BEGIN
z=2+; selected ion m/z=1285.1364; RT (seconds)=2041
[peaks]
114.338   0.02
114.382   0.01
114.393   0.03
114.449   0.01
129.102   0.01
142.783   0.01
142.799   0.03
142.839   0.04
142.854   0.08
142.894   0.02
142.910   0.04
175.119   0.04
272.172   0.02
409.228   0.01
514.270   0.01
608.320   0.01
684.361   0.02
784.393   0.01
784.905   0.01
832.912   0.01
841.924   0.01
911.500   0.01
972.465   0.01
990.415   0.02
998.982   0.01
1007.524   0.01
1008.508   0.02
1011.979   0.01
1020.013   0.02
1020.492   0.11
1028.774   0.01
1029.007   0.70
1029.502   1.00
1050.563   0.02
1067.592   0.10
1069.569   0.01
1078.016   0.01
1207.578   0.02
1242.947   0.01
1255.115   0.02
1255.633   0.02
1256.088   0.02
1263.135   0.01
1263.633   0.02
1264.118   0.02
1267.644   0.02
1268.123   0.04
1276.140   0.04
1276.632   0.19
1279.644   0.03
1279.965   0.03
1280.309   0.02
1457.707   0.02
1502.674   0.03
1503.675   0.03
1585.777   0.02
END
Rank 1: GLINDPFMNHTFDINRGLHMAR (uncertain, 60%)
Neutral mass: 2568.258 Da
Assignments:
ion	m/z
y1	175.119
y6	684.361
y13++	784.393
y14-NH3++	832.912
y17-NH3++	1020.492
y17++	1029.007
y17++ isotope	1029.502
y9-NH3	1050.563
y9	1067.592
precursor-H2O++	1276.140
precursor-NH3++	1276.632
b13	1502.674
b13 isotope	1503.675

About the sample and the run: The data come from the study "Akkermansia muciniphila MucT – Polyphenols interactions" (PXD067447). The sample was prepared from Akkermansia muciniphila ATCC BAA-835. The sample: strain: MucT (ATCC BAA-835); material: cells; medium: basal medium; treatment: vehicle control; time: 12 h. Enzyme: trypsin. Spectra were recorded on Orbitrap Exploris 480 using HCD fragmentation.